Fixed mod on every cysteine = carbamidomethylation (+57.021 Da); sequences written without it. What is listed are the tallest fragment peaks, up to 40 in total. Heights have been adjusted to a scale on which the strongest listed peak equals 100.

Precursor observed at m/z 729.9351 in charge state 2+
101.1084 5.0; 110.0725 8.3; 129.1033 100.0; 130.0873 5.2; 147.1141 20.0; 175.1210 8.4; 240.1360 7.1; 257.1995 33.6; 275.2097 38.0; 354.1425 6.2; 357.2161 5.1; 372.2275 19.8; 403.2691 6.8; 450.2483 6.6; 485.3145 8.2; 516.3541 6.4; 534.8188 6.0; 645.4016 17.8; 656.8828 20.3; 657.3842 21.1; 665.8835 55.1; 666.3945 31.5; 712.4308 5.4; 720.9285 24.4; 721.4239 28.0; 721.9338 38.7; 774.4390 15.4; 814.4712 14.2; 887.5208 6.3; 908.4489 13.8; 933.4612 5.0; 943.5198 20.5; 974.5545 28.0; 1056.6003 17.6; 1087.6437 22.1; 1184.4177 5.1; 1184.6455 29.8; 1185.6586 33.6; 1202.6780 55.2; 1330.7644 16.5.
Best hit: KKDLSLEEIQKK [high, 99%]
Molecular formula: C64H115N17O21; Theoretical neutral mass: 1457.8453 Da; Mass error: +7.1 ppm; Explained intensity: 83%; Bonds covered: 11 of 11; Observed mass: 1457.856 Da; Order not fixed by the main ion series: none
Fragment assignments:
129.1033 y1-H2O
1202.6780 y10
665.8835 y11^2
275.2097 y2
1185.6586 y10-NH3
257.1995 b2
1184.6455 b10
974.5545 y8
721.4239 parent-NH3^2
720.9285 parent-H2O^2
1087.6437 y9
657.3842 b11^2 M+1
943.5198 b8
656.8828 b11^2
147.1141 y1
372.2275 b3
645.4016 y5
1056.6003 b9
1330.7644 y11
774.4390 y6
814.4712 b7
485.3145 b4
403.2691 y3
516.3541 y4
887.5208 y7
130.0873 y1-NH3
357.2161 int. KDL
101.1084 a1

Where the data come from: Taxonomy: Homo sapiens. Sample conditions: extract: whole proteome; method: triplex SILAC (light/medium/heavy), basic reversed-phase fractionation, Q Exactive; silac mix: light DMSO, medium lenalidomide 1 uM, heavy lenalidomide 10 uM; fraction: 18. Digestion was done with trypsin. MS/MS fragmentation: HCD.